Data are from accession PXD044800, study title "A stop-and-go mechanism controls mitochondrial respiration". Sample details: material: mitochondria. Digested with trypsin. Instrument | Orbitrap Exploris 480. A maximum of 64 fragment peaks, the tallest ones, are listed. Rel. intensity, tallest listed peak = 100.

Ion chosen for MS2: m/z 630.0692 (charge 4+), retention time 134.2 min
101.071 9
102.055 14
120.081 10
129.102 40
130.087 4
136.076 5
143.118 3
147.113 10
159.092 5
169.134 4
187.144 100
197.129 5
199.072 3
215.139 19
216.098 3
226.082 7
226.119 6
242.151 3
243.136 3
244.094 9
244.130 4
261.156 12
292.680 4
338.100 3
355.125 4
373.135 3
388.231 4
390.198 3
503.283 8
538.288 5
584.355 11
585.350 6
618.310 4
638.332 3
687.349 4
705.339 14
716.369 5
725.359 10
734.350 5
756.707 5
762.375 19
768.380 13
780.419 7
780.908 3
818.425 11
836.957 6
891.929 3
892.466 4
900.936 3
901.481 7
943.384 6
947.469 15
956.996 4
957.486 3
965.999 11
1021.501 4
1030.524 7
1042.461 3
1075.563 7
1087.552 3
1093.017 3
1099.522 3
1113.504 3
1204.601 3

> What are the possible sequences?
TLENEEEIKNLEKELSDLENK (0.99)

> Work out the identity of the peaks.
m/z 102.055: Imm-E
m/z 129.102: y1-18
m/z 130.087: y1-17
m/z 147.113: y1
m/z 187.144: a2
m/z 197.129: b2-18
m/z 215.139: b2
m/z 216.098: internal EN-28
m/z 226.082: internal EN-18
m/z 243.136: y4-18^2
m/z 244.094: internal EN
m/z 244.130: y2-17
m/z 261.156: y2
m/z 355.125: internal ENE-18
m/z 373.135: internal ENE
m/z 390.198: y3
m/z 503.283: y4
m/z 538.288: y9^2
m/z 618.310: y5
m/z 687.349: y17^3
m/z 705.339: y6
m/z 716.369: y12^2
m/z 725.359: y18^3
m/z 768.380: y19^3
m/z 780.419: y13^2
m/z 818.425: y7
m/z 836.957: y14^2
m/z 901.481: y15^2
m/z 947.469: y8
m/z 956.996: y16-18^2
m/z 957.486: y16-17^2
m/z 965.999: y16^2
m/z 1030.524: y17^2
m/z 1075.563: y9
m/z 1087.552: y18^2
m/z 1204.601: y10

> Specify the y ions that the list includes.
y1, y2, y3, y4, y5, y6, y7, y8, y9, y10, y12, y13, y14, y15, y16, y17, y18 and y19.